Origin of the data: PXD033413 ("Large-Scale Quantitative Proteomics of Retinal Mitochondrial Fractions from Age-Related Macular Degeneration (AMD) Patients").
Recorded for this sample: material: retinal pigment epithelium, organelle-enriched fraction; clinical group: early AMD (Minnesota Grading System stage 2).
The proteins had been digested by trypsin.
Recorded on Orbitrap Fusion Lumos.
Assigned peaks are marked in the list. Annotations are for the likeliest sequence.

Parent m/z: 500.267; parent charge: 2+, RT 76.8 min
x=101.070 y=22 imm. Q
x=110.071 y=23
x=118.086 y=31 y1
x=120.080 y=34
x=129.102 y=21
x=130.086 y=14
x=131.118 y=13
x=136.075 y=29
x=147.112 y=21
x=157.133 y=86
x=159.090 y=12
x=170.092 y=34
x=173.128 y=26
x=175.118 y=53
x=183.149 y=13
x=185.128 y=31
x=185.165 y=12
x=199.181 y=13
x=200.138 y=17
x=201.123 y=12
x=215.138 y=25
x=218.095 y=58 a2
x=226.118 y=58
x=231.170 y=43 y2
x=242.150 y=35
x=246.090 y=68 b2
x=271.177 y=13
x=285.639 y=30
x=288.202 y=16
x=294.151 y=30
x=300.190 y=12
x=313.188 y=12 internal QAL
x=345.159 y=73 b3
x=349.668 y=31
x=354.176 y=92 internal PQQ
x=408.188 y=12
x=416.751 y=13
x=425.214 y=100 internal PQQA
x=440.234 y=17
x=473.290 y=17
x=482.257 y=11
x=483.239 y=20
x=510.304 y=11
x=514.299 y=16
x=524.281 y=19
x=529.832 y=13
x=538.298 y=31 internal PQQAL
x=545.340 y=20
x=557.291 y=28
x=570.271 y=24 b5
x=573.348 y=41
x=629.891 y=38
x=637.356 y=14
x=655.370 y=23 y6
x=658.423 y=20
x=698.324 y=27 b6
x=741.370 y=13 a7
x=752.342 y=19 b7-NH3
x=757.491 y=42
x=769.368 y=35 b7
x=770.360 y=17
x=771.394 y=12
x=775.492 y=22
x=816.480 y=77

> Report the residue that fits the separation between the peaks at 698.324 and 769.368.
Measured gap 71.044 versus residue mass 71.037: a match to alanine (A).

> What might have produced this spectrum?
NMVPQQALV, 0.99

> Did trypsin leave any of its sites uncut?
Zero missed sites.